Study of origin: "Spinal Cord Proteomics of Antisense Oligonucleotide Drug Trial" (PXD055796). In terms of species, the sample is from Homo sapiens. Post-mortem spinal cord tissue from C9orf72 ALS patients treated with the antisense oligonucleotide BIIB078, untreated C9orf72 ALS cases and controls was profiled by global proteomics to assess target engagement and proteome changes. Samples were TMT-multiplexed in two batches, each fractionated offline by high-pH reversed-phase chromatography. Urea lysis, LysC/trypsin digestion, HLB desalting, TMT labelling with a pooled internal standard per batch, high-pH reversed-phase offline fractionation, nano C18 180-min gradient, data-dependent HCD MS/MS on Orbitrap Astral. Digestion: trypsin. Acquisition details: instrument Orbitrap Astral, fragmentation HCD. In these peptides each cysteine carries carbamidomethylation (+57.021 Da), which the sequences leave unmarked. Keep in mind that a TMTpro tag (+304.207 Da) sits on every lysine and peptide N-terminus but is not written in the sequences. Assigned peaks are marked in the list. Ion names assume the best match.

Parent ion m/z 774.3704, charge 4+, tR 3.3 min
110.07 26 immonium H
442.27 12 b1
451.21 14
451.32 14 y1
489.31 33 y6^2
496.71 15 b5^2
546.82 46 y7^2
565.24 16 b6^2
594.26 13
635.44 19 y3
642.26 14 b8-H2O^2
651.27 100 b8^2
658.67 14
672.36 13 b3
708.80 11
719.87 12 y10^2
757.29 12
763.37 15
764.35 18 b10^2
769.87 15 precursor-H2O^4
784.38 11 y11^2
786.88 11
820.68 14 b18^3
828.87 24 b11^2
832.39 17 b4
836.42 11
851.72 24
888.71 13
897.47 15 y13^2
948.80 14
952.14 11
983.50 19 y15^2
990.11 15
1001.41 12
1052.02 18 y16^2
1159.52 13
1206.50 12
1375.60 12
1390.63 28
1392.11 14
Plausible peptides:
  HTECCHGDLLECADDRADLAK (confident, 99%)
Modified residues: only the fixed ones; Theoretical neutral mass: 3093.4563 Da; Intensity explained: 63%; Protein: Albumin (ALB, P02768); Protein's organism: Homo sapiens; Observed mass: 3093.452 Da; Specificity: one end was not made by the enzyme